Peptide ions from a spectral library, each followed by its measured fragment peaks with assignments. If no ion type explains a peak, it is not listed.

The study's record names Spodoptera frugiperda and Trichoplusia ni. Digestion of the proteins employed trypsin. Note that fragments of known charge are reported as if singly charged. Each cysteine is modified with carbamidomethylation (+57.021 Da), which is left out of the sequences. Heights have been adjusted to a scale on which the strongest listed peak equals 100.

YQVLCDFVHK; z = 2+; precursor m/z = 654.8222
<peaks>
110.072;46% Imm-H
120.081;24% Imm-F
129.102;28% y1-H2O
130.086;11% y1-NH3
133.043;4% Imm-C(cam)
136.076;100% Imm-Y
147.113;19% y1
266.161;9% y2-H2O
275.102;9% b2-NH3
284.172;16% y2
292.129;30% b2
374.171;3% b3-NH3
391.198;4% b3
805.367;7% y6
918.449;9% y7
1017.518;9% y8
</peaks>
Assignment confidence: confident, 99%

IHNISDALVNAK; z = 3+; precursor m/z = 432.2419
<peaks>
110.072;79% Imm-H
129.102;100% y1-H2O
130.086;60% y1-NH3
147.113;97% y1
200.139;18% y2-H2O
218.150;52% y2
223.155;10% a2
251.150;90% b2
300.156;10% internal DAL
315.166;31% y3-NH3
332.193;65% y3
347.183;8% b3-H2O
365.193;81% b3
414.237;8% y4-NH3
450.281;10% a4
478.277;25% b4
544.344;39% y5
547.300;7% b5-H2O
615.385;12% y6
680.335;30% b6
730.409;9% y7
751.374;14% b7
</peaks>
Assignment confidence: probable, 85%
Alternative assignments: IHNLSDALVNAK (unlikely, 15%)

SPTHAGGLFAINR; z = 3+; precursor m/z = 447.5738
<peaks>
110.072;13% Imm-H
112.087;2% Imm-R-NH3
120.081;100% Imm-F
129.066;1% internal AG
143.118;6% internal GL-CO
157.097;3% a2
157.134;8% internal AI-CO
158.092;4% y1-NH3
171.113;3% internal GL
175.119;21% y1
185.128;3% internal AI
191.118;8% internal FA-CO
200.139;2% internal IN-CO
212.102;1% b4++
219.113;4% internal FA
228.134;1% internal IN
239.114;3% internal TH
272.136;13% y2-NH3
289.162;17% y2
323.146;2% internal HAGG
385.219;3% y3-NH3
395.206;2% a4
402.247;34% y3
405.186;2% b4-H2O
423.196;4% b4
456.256;3% y4-NH3
466.240;2% a5
473.283;57% y4
476.224;1% b5-H2O
494.234;4% b5
521.248;4% internal PTHAGG
551.254;1% b6
580.284;3% a7
590.266;5% b7-H2O
608.278;21% b7
620.351;24% y5
693.367;23% a8
703.353;5% b8-H2O
721.363;17% b8
847.478;2% y8
868.431;3% b9
918.516;3% y9
</peaks>
Assignment confidence: confident, 98%

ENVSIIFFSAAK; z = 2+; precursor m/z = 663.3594
<peaks>
120.081;63% Imm-F
129.102;23% y1-H2O
130.086;12% y1-NH3
147.113;28% y1
169.097;10% internal VS-H2O
186.123;10% internal NV-CO
187.108;9% internal VS
199.180;11% internal II-CO
200.139;8% y2-H2O
201.123;31% y2-NH3
214.118;6% internal NV
216.098;13% a2
218.150;22% y2
226.082;86% b2-H2O
227.066;10% b2-NH3
227.175;11% internal II
230.113;4% internal SAA
233.164;11% internal IF-CO
235.107;6% internal FS
244.093;100% b2
261.160;19% internal IF
289.186;23% y3
314.207;19% internal SII
325.152;22% b3-H2O
343.162;10% b3
364.167;11% internal FFS-H2O
376.220;48% y4
382.177;10% internal FFS
412.182;21% b4-H2O
461.277;8% internal SIIF
523.289;35% y5
525.261;7% b5-H2O
670.355;56% y6
783.439;54% y7
896.524;18% y8
983.555;44% y9
1082.623;9% y10
</peaks>
Assignment confidence: confident, 99%

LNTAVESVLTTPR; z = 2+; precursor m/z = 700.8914
<peaks>
112.087;4% Imm-R-NH3
143.118;5% internal AV-CO
145.097;5% internal TA-CO
155.081;5% internal TA-H2O
157.108;3% y1-H2O
158.093;3% y1-NH3
169.097;3% internal SV-H2O
171.113;5% internal AV
173.092;12% internal TA
175.119;21% y1
185.165;5% internal VL-CO
187.107;3% internal SV
187.144;3% internal LT-CO
197.129;9% internal LT-H2O
198.087;6% internal NT-H2O
200.139;9% a2
201.124;7% internal VE-CO
211.108;13% b2-NH3
213.160;4% internal VL
215.139;4% internal LT
216.098;21% internal NT
228.134;44% b2
229.117;6% internal VE
255.145;14% y2-NH3
269.125;9% internal NTA-H2O
272.172;21% y2
287.134;9% internal NTA
311.171;34% b3-H2O
329.182;28% b3
356.192;5% y3-NH3
373.219;14% y3
382.209;15% b4-H2O
386.202;6% internal NTAV
400.220;6% b4
474.268;20% y4
686.421;15% y6
773.452;57% y7
884.483;9% y8-H2O
902.494;100% y8
1001.562;70% y9
1072.599;38% y10
1173.650;33% y11
</peaks>
Assignment confidence: confident, 99%

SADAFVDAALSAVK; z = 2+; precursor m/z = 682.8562
<peaks>
120.081;77% Imm-F
129.102;19% y1-H2O
130.086;13% y1-NH3
131.082;51% a2
141.066;14% b2-H2O
143.118;4% internal AV-CO
147.113;22% y1
157.134;4% internal AL-CO
159.076;100% b2
171.113;4% internal AV
173.129;9% internal LS-CO
183.113;6% internal LS-H2O
185.129;4% internal AL
187.071;17% internal AD
201.123;58% internal LS
219.149;26% internal FV-CO
246.181;9% y2
247.144;14% internal FV
256.093;8% b3-H2O
258.108;13% internal ADA
274.102;9% b3
317.219;11% y3
327.130;14% b4-H2O
334.140;15% internal DAF
357.176;5% internal VDAA
371.192;6% internal DAAL
404.250;28% y4
433.209;5% internal DAFV
517.336;11% y5
573.264;6% b6-H2O
588.371;11% y6
659.411;18% y7
774.436;52% y8
873.504;36% y9
1020.572;37% y10
1206.642;5% y12
</peaks>
Assignment confidence: confident, 99%